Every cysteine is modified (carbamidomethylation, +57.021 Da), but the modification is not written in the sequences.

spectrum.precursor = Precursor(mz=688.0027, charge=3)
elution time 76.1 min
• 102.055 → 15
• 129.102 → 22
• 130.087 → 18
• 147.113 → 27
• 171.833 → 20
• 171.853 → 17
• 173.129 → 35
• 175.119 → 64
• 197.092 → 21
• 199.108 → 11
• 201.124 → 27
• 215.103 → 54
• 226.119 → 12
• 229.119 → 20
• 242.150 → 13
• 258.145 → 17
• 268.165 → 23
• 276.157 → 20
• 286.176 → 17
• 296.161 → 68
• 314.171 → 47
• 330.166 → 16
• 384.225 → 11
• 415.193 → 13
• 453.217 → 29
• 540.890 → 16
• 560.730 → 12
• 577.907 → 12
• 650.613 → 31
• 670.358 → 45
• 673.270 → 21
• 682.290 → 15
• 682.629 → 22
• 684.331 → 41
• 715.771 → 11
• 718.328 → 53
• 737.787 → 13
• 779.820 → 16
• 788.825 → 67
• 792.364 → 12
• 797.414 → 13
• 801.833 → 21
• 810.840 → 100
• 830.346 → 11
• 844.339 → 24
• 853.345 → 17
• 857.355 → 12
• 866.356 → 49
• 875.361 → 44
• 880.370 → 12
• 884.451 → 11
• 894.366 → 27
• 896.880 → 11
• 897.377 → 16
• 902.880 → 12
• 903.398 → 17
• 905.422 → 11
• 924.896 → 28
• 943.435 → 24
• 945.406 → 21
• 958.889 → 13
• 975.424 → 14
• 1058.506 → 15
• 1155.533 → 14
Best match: PHLHQYEVSSSLGYTSTR (0.90)
Chemical formula: C90H136N26O30 | Precursor error: -2.6 ppm | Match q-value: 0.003 | Neutral mass: 2060.986 Da
Fragment annotation: y_1 = 175.12 | y_6 = 684.33 | y_7 = 797.41 | y_8 = 884.45 | y_10 = 1058.51 | b_7 = 905.42 | b_7++ = 453.22 | imm E = 102.06

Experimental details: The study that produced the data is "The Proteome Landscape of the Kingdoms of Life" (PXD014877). Recorded for this sample: organism: Gallus gallus; fraction: high-pH fraction 7. The protein sample was treated with trypsin for digestion. How were the spectra acquired? On Q Exactive, using HCD.